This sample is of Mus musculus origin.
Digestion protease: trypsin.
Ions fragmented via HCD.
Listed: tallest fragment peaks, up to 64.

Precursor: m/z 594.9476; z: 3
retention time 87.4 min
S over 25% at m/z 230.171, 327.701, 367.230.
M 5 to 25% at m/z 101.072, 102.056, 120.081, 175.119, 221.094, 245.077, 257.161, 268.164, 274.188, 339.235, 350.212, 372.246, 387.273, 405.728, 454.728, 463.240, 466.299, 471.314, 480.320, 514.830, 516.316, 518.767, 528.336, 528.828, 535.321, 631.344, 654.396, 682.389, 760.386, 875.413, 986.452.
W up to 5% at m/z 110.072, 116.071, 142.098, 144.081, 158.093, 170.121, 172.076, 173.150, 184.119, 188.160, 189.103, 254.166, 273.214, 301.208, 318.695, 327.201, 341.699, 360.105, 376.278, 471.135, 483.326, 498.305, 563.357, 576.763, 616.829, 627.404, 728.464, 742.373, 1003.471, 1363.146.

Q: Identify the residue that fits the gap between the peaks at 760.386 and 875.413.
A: Subtraction gives 115.027, which matches the residue mass of aspartate (D) (115.027).

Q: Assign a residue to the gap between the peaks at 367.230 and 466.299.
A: gap=99.069; residue=valine (V); residue mass=99.068

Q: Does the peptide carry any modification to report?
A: Yes, it has a TMT 6/10/11-plex tag on the N-terminus and phosphorylation on S3.

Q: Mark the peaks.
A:
m/z 175.119: y1
m/z 274.188: y2
m/z 387.273: y3
m/z 516.316: y4
m/z 631.344: y5
m/z 760.386: y6
m/z 875.413: y7
m/z 1003.471: y8
m/z 367.230: b1
m/z 184.119: b1(2+)
m/z 466.299: b2
m/z 158.093: y1-17
m/z 257.161: y2-17
m/z 498.305: y4-18
m/z 742.373: y6-18
m/z 986.452: y8-17
m/z 535.321: b3-98
m/z 268.164: b3-98(2+)
m/z 682.389: b4-98
m/z 341.699: b4-98(2+)
m/z 405.728: b5-98(2+)
m/z 463.240: b6-98(2+)
m/z 339.235: a1
m/z 245.077: DE internal
m/z 360.105: DED internal
m/z 101.072: Imm-Q
m/z 102.056: Imm-E
m/z 110.072: Imm-H
m/z 120.081: Imm-F
m/z 230.171: cleaved tag

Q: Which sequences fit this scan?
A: [TMT6plex]-HVS[Phospho]FQDEDEIVR (prob. 99%)

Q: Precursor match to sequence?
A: Expected m/z 594.9469; deviation +1.2 ppm.

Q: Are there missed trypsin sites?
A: None present.

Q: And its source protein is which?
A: Sprouty-related, EVH1 domain-containing protein 1 (Spred1, Q924S8), residues 237 to 248.